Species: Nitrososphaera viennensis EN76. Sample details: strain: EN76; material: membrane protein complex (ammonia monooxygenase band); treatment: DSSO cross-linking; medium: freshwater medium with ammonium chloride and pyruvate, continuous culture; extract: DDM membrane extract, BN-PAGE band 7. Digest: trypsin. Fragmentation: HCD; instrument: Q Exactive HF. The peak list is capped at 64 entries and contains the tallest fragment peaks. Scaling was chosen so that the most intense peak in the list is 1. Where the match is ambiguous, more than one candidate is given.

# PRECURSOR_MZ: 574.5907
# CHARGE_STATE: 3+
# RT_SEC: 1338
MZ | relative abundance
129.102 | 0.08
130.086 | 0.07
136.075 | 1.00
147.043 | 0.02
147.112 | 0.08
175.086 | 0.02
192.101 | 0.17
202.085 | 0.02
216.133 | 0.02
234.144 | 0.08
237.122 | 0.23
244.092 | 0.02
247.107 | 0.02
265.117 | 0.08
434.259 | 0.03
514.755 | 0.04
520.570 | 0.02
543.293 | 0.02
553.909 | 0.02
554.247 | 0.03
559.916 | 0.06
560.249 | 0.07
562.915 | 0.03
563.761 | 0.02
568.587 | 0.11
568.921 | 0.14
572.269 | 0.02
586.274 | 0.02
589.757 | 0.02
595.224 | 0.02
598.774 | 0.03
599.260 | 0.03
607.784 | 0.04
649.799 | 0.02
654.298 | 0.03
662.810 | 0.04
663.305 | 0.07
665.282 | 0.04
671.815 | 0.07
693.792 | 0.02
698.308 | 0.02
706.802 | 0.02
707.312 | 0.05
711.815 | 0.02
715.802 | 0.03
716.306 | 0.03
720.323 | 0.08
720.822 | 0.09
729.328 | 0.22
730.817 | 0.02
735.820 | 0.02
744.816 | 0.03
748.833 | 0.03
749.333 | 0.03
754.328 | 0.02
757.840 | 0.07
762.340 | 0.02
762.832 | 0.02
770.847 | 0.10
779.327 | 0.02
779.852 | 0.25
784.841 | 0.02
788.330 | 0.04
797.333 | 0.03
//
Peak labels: 147.112: y1, 234.144: y2, 434.259: y4, 572.269: y11^2, 607.784: y12^2, 671.815: y13^2, 729.328: y14^2, 779.852: y15^2, 265.117: b2, 595.224: b11^2, 744.816: b14^2, 788.330: b15^2, 129.102: y1-H2O, 130.086: y1-NH3, 216.133: y2-H2O, 662.810: y13-H2O^2, 663.305: y13-NH3^2, 720.323: y14-H2O^2, 770.847: y15-H2O^2, 247.107: b2-H2O, 779.327: b15-H2O^2, 237.122: a2, 568.587: precursor-H2O^3, 568.921: precursor-NH3^3, 244.092: int DQ, 136.075: Y immonium, 720.822: y14-H2O^2 M+1
Ranked matches:
1) YTDQADASGNKVTVSK, carrying a calcium ion in place of two protons (+37.947 Da) at an undetermined site (very likely, 90%)
Source protein: Uncharacterized protein (NVIE_016740, A0A060HS03)